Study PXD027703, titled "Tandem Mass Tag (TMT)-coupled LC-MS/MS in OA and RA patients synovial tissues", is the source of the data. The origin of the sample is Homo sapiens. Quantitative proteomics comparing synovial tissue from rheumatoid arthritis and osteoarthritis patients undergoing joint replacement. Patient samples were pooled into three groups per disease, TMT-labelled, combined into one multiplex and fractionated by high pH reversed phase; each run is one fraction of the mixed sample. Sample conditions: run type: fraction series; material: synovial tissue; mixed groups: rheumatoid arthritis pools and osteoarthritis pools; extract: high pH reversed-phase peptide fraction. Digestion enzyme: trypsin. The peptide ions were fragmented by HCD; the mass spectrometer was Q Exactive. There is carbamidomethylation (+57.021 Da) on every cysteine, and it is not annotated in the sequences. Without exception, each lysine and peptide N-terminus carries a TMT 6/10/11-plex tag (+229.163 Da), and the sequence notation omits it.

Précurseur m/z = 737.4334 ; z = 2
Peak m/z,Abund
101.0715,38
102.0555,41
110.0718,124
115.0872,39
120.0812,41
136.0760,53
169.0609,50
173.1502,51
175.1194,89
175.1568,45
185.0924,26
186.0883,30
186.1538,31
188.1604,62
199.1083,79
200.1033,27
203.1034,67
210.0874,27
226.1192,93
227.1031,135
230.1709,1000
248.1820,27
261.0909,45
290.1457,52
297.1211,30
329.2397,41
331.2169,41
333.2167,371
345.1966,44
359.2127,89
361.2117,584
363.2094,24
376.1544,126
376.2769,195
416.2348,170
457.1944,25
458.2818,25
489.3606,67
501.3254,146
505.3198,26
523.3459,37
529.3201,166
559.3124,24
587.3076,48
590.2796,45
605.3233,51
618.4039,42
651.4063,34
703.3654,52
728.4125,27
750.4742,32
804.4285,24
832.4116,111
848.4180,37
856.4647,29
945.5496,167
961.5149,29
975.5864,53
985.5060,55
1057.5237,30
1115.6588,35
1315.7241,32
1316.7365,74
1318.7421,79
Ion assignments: 376.2769 [y1+ +K], 489.3606 [y2+ +I], 618.4039 [y3+ +E], 945.5496 [y6+ +PTE], 1115.6588 [y8+ +GL], 359.2127 [b1+ +E], 416.2348 [b2+ +G], 529.3201 [b3+ +L], 856.4647 [b6+ +PTE], 985.5060 [b7+ +E], 331.2169 [a1+], 501.3254 [a3+], 457.1944 [internal PTEE], 102.0555 [E immonium], 230.1709 [tag ion]
Likeliest peptide: EGLPTEEIK (99%)
Precursor mass error: +2.1 ppm
Cleavages seen: 6 of 8
Source protein: Utrophin (UTRN, P46939)
Position in protein: 762-770